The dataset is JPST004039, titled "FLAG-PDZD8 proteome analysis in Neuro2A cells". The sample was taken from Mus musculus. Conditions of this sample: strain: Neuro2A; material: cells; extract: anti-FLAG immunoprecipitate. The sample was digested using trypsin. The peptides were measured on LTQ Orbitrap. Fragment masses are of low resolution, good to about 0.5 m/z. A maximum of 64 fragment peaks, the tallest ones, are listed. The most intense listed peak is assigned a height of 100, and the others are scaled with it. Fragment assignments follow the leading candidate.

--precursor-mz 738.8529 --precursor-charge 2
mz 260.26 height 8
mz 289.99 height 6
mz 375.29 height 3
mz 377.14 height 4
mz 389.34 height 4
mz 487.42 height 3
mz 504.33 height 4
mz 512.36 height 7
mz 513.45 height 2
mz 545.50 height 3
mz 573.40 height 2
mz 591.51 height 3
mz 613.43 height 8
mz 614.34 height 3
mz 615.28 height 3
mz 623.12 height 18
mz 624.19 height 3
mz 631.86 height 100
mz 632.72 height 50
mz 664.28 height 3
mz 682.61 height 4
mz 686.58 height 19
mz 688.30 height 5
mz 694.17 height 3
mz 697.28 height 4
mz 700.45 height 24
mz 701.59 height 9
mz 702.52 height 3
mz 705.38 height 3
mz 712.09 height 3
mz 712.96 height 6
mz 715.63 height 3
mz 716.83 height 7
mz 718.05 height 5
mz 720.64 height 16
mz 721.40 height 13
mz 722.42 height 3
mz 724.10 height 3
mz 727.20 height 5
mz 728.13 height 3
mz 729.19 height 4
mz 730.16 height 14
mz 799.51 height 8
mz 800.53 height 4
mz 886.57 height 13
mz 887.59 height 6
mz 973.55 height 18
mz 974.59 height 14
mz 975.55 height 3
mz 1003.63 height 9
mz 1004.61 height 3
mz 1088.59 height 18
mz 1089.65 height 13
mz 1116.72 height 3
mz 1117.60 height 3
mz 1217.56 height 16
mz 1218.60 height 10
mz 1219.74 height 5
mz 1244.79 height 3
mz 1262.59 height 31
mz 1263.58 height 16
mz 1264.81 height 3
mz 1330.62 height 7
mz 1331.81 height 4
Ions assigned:
260.26: y2+
375.29: y3+
512.36: y4+
613.43: y5+
700.45: y6+
799.51: y7+
886.57: y8+
973.55: y9+
1088.59: y10+
1262.59: y11+
631.86: y11++
389.34: b3+
504.33: b4+
1217.56: b11+
1330.62: b12+
623.12: y11-H2O++
573.40: b5-H2O+
730.16: p-H2O++
513.45: y4+ isotope
614.34: y5+ isotope
701.59: y6+ isotope
800.53: y7+ isotope
887.59: y8+ isotope
974.59: y9+ isotope
1089.65: y10+ isotope
1218.60: b11+ isotope
1263.58: y11+ isotope
1331.81: b12+ isotope
What it could be:
1. TIC[+71.0371]DSSVSTHDLK | 90%
Molecular formula: C60H101N17O24S; Theoretical neutral mass: 1475.6926 Da; Intensity explained: 64%; Cleavages seen: 11 of 12; Protein's organism: Mus musculus; Measured neutral mass: 1475.691 Da; Stretches of unproven order: T1-I2